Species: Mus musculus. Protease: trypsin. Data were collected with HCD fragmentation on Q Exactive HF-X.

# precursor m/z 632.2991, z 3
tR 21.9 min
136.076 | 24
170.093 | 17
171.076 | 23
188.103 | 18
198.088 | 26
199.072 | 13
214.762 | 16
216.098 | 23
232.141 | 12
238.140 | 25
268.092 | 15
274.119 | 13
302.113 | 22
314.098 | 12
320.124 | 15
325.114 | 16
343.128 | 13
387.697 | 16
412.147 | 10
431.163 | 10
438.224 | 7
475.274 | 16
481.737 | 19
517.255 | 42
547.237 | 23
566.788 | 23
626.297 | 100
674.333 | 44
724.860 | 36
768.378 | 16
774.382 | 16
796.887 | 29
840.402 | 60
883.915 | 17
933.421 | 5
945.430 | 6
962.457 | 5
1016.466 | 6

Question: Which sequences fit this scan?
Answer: QSSGSTTNVASTPSDSRGR
Probability: 99%

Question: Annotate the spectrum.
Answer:
| m/z | ion |
|---|---|
| 626.297 | p-H2O(3+) |
| 840.402 | y17(2+) |
| 674.333 | y13(2+) |
| 517.255 | y10(2+) |
| 724.860 | y14(2+) |
| 796.887 | y16(2+) |
| 198.088 | b2-H2O |
| 238.140 | y4(2+) |
| 566.788 | y11(2+) |
| 216.098 | b2 |
| 481.737 | y9(2+) |
| 188.103 | a2 |
| 883.915 | y18(2+) |
| 768.378 | y15(2+) |
| 475.274 | y4 |
| 774.382 | y7 |
| 387.697 | y7(2+) |
| 343.128 | b4-NH3 |
| 199.072 | b2-NH3 |
| 232.141 | y2 |
| 438.224 | y8(2+) |
| 945.430 | y9-NH3 |
| 1016.466 | y10-NH3 |
| 962.457 | y9 |
| 933.421 | b10 |

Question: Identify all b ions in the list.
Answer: b2 and b10.